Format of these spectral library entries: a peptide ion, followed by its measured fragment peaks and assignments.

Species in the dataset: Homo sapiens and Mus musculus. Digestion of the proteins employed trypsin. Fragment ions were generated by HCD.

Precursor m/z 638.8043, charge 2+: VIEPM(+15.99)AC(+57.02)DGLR
110.071 8
129.102 20
130.086 7
136.076 20
147.113 10
175.119 12 y1+
185.165 66 a2+
198.087 7
200.103 5
200.140 6
213.160 49 b2+
229.121 4
245.096 7 internal-PM(+15.99)
294.181 5
342.199 5 b3+
345.223 14 y3+
356.128 12
419.681 7 y7++
436.207 24 y8-CH4SO++
460.254 6 y4+
468.206 100 y8++
491.725 8
574.320 11
620.283 18 y5+
629.309 5
691.321 30 y6+
727.333 10
774.356 7 y7-CH4SO+
838.356 11 y7+
844.391 7
871.410 56 y8-CH4SO+
888.405 4
897.428 11
935.405 69 y8+
982.446 7
1000.462 14
1001.442 4
1046.440 7 y9-H2O+
1060.499 5
1064.449 25 y9+
Confidence in the match: 99%

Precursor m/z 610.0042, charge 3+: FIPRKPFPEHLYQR
110.071 25 imm. H
120.081 36 imm. F
129.102 14
130.086 8
136.076 16 imm. Y
147.112 17
152.071 10
166.060 12
175.119 23 y1+
186.123 12
223.156 8 internal-HL-CO
233.165 54 a2+
234.124 10
248.071 9
251.150 40 internal-HL
261.159 7 b2+
287.081 7
358.696 15 y5++
466.239 13 y3+
471.742 14 y7++
523.283 11
552.752 8
559.298 20
579.326 14 y4+
600.299 18
626.375 11 internal-PRKPF
646.335 27
716.386 19 y5+
753.344 13
775.920 12 y12-NH3++
784.428 100 y12++
816.440 10
845.419 7 y6+
852.466 10
886.531 11 b7+
913.492 23
942.484 14 y7+
943.473 9
970.515 19
1004.458 11
Confidence in the match: 99%